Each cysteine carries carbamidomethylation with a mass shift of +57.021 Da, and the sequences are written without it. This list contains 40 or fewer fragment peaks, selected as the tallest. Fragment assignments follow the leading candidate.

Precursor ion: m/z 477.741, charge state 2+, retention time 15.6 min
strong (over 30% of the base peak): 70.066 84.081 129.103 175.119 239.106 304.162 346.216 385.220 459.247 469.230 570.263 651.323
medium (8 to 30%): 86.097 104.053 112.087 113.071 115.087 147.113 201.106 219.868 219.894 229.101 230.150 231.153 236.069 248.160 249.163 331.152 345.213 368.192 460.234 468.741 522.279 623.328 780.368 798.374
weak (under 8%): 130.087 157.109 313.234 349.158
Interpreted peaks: {"175.119": "y1+", "304.162": "y2+", "570.263": "y4+", "798.374": "y6+", "385.220": "b3+", "522.279": "b4+", "651.323": "b5+", "780.368": "b6+", "157.109": "y1-H2O+", "368.192": "b3-NH3+", "623.328": "a5+", "468.741": "parent-H2O++", "469.230": "parent-NH3++", "86.097": "imm L/I", "112.087": "imm R-NH3"}
Putative peptide: RIDHEER
Match confidence: near certain
Formula: C38H63N15O14 | Explained intensity: 50% | Observed mass: 953.467 Da | Residues whose order the peaks leave open: I2-D3

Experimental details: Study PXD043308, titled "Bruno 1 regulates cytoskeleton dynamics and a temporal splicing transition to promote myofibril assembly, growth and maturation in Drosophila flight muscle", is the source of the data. Source species: Drosophila melanogaster. Conditions of this sample: material: flight muscle. The protein sample was treated with trypsin for digestion. MS instrument: Q Exactive HF | fragmentation: HCD.